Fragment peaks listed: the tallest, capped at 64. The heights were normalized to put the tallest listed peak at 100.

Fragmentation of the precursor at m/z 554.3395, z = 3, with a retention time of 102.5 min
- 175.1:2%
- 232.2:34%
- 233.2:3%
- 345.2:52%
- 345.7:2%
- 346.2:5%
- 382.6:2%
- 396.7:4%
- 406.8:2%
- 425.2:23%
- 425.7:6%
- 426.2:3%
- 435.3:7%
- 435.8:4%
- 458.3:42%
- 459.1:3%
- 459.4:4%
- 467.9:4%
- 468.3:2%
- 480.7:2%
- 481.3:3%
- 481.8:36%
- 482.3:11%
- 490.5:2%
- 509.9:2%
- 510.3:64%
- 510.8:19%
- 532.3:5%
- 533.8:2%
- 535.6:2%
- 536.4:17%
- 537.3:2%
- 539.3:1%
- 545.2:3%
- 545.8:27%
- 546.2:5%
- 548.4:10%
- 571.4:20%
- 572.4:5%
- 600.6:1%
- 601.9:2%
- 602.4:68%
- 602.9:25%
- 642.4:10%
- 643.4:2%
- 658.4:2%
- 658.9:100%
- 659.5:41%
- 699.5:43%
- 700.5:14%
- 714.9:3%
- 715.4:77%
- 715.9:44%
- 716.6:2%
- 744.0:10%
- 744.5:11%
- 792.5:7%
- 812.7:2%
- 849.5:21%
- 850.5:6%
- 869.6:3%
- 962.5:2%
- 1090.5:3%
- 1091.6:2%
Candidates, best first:
1. (+304.21)-IGGPYGIGALLLGR | 0.99
Formula: C71[13C]7H130N18[15N]2O19
Calculated mass: 1659.9997 Da
Mass error: -1.8 ppm
Intensity explained: 74%
Neutral mass: 1659.997 Da
Residues whose order the peaks leave open: I1-G3, P4-Y5
Annotated peaks:
658.9 → b11 2+
715.4 → b12 2+
602.4 → b10 2+
510.3 → b8 2+
345.2 → y3
699.5 → y7
458.3 → y4
481.8 → b7 2+
232.2 → y2
545.8 → b9 2+
425.2 → b6 2+
849.5 → b6
571.4 → y5
700.5 → y7 isotope
744.0 → b13 2+
642.4 → y6
548.4 → precursor-H2O 3+
435.3 → y9 2+
792.5 → b5
850.5 → b6 isotope
532.3 → b3
572.4 → y5 isotope
1090.5 → b9
869.6 → y9
406.8 → y8 2+
1091.6 → b9 isotope
175.1 → y1
643.4 → y6 isotope

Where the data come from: Species sampled: Streptomyces formicae. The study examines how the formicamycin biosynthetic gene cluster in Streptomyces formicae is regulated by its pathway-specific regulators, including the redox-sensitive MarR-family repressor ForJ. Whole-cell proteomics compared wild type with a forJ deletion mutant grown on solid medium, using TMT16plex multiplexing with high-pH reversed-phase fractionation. Sample conditions: material: whole-cell biomass; medium: SFM agar; time: 5 days growth. Enzyme: trypsin. Instrument = Orbitrap Eclipse; fragmentation = CID. The fragment scans are low resolution (about ±0.5 m/z).